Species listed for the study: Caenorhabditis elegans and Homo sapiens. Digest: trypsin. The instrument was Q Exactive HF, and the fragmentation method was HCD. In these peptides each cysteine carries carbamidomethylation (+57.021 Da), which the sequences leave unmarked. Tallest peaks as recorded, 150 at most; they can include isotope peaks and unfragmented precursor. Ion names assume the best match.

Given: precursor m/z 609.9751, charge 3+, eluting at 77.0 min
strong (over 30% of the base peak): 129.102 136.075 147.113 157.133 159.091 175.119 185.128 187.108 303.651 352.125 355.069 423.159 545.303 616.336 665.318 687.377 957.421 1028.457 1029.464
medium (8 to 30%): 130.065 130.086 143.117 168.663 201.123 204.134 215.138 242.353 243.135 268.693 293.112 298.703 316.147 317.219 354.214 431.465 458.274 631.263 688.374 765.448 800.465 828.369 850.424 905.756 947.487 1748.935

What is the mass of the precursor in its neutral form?
First m/z − 1.00728, then × 3: 1826.903 Da.

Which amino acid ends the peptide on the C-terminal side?
R (arginine).

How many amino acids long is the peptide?
17 residues in total.

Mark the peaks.
175.119 = y1; 458.274 = y4; 545.303 = y5; 616.336 = y6; 687.377 = y7; 800.465 = y8; 665.318 = b6; 828.369 = b7; 957.421 = b8; 1028.457 = b9; 354.214 = y3-NH3; 136.075 = Y immonium; 159.091 = W immonium; 1029.464 = b9 13C

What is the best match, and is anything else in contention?
- VHANGWYEALAASSPVR | 99%

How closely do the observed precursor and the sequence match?
The calculated value is m/z 609.9761, and the resulting error is -1.6 ppm.

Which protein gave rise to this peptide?
Cytochrome c oxidase assembly protein COX18, mitochondrial (COX18, Q8N8Q8, Homo sapiens), residues 49 to 65.

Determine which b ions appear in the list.
b6, b7, b8 and b9.